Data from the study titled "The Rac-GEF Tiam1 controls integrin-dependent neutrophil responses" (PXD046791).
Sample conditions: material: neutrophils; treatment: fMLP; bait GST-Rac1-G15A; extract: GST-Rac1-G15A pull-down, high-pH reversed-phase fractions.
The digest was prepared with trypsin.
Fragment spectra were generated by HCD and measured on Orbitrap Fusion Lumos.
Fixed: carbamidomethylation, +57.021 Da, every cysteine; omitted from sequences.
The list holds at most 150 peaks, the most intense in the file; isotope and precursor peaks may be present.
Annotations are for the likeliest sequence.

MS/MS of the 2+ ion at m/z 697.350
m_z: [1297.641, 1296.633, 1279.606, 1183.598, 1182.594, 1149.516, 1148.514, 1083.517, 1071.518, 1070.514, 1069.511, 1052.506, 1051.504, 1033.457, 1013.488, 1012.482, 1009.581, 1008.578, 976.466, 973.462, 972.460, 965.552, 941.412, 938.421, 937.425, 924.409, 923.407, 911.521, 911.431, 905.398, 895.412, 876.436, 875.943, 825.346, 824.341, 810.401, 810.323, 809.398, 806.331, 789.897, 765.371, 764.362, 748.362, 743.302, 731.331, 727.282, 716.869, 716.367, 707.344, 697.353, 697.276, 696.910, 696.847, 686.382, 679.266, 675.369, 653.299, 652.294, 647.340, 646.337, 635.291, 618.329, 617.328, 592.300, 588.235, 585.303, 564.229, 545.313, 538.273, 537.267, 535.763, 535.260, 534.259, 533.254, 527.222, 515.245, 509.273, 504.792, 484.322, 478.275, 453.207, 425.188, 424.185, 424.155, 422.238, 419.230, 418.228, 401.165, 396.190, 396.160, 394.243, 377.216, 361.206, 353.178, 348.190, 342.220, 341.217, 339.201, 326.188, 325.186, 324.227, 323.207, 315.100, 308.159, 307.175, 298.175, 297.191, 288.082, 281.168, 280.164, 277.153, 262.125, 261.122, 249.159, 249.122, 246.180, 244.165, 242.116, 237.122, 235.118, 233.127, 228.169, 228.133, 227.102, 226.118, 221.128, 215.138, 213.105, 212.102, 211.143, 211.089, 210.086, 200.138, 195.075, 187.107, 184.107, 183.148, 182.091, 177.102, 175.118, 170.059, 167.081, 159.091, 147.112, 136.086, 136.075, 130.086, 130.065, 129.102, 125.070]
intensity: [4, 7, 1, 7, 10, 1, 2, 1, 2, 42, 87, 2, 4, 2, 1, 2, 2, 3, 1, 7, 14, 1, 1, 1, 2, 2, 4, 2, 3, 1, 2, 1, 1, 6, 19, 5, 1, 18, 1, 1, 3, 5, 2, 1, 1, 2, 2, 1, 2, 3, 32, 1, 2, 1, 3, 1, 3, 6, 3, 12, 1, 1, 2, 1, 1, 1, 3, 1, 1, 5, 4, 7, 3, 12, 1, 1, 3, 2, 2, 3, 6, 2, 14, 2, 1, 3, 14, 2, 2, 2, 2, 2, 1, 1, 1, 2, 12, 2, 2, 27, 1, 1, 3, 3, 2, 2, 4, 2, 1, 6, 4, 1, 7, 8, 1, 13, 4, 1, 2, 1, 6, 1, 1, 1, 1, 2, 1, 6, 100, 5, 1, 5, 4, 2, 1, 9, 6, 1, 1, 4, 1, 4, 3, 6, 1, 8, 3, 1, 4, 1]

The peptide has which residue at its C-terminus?
Lysine [K].

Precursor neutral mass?
1392.685 Da, where the mass equals 2 times (m/z − 1.00728).

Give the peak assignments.
147.112 y1 +K, 246.180 y2 +V, 361.206 y3 +D, 418.228 y4 +G, 533.254 y5 +D, 646.337 y6 +I, 809.398 y7 +Y, 972.460 y8 +Y, 1069.511 y9 +P, 535.260 y9(2+), 1182.594 y10 +L, 1296.633 y11 +N, 212.102 b2 +PN, 325.186 b3 +L, 422.238 b4 +P, 585.303 b5 +Y, 748.362 b6 +Y, 976.466 b8 +ID, 1148.514 b10 +GD, 129.102 y1-18, 130.086 y1-17, 228.169 y2-18, 515.245 y5-18, 1051.504 y9-18, 1279.606 y11-17, 195.075 b2-17, 307.175 b3-18, 308.159 b3-17, 731.331 b6-17, 184.107 a2, 297.191 a3, 394.243 a4, 697.353 parent(2+), 183.148 int. LP-28, 200.138 int. NL-28, 211.143 int. LP, 228.133 int. NL, 233.127 int. PY-28, 249.159 int. YI-28, 261.122 int. PY, 277.153 int. YI, 288.082 int. DGD, 401.165 int. IDGD, 424.185 int. PYY, 537.267 int. LPYY, 652.294 int. PYYID, 136.075 imm Y, 213.105 b2 M+1, 262.125 int. PY M+1, 326.188 b3 M+1, 419.230 y4 M+1, 425.188 int. PYY M+1, 534.259 y5 M+1, 535.763 y9(2+) M+1, 538.273 int. LPYY M+1, 647.340 y6 M+1, 653.299 int. PYYID M+1, 810.401 y7 M+1, 973.462 y8 M+1, 1052.506 y9-18 M+1, 1070.514 y9 M+1, 1071.518 y9 M+2, 1149.516 b10 M+1, 1183.598 y10 M+1, 1297.641 y11 M+1

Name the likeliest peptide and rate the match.
PNLPYYIDGDVK
Probability: 0.99

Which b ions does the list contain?
b2, b3, b4, b5, b6, b8 and b10.